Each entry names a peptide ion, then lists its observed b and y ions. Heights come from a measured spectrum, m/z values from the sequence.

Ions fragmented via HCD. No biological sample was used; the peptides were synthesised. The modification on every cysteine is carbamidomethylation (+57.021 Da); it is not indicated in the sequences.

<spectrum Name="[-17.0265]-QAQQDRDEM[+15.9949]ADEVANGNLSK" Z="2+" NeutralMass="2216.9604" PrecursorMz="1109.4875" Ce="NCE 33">
<x>147.113 234.145 311.135 347.229 439.194 461.272 518.293 586.735 632.336 644.249 703.373 708.770 710.322 793.823 802.442 825.349 832.881 879.355 931.484 954.391 992.919 1046.511 1101.427 1117.548 1172.464 1264.584 1287.491 1416.533 1515.602 1586.639 1700.682 1757.703 1871.746</x>
<intensity>32.0 100.0 21.0 59.0 16.0 29.0 82.0 9.0 77.0 32.0 90.0 21.0 19.0 5.0 31.0 51.0 25.0 35.0 47.0 60.0 17.0 15.0 45.0 11.0 30.0 6.0 68.0 85.0 59.0 43.0 18.0 9.0 12.0</intensity>
<label>"y1" "y2" "b3" "y3" "b4" "y4" "y5" "b10++" "y6" "b11++" "y7" "b12++" "b6" "b14++" "y8" "b7" "y15++" "b16++" "y9" "b8" "b18++" "y10" "b9" "y11" "b10" "y12" "b11" "b12" "b13" "b14" "b15" "b16" "b17"</label>
</spectrum>

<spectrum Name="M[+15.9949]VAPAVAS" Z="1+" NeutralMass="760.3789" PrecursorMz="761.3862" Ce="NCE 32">
<x>247.111 276.155 318.148 347.193 415.201 444.245 486.238 515.282</x>
<intensity>50.0 9.0 79.0 4.0 4.0 100.0 12.0 21.0</intensity>
<label>"b2" "y3" "b3" "y4" "b4" "y5" "b5" "y6"</label>
</spectrum>

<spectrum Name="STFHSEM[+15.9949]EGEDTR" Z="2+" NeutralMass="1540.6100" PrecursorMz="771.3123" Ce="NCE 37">
<x>175.119 189.087 276.167 391.194 473.214 560.246 577.258 603.738 677.272 689.289 706.300 853.336 965.367 982.378 1069.410 1206.469</x>
<intensity>8.0 6.0 100.0 3.0 10.0 7.0 13.0 8.0 2.0 4.0 8.0 3.0 1.0 4.0 15.0 2.0</intensity>
<label>"y1" "b2" "y2" "y3" "b4" "b5" "y5" "y10++" "y11++" "b6" "y6" "y7" "b8" "y8" "y9" "y10"</label>
</spectrum>

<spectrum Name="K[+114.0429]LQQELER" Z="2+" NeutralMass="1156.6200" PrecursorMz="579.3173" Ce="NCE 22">
<x>175.119 304.162 356.229 417.246 484.288 546.288 612.346 674.347 741.389 802.405 854.473 915.489 983.516</x>
<intensity>17.0 14.0 47.0 15.0 26.0 17.0 7.0 37.0 11.0 100.0 9.0 15.0 17.0</intensity>
<label>"y1" "y2" "b2" "y3" "b3" "y4" "b4" "y5" "b5" "y6" "b6" "y7" "b7"</label>
</spectrum>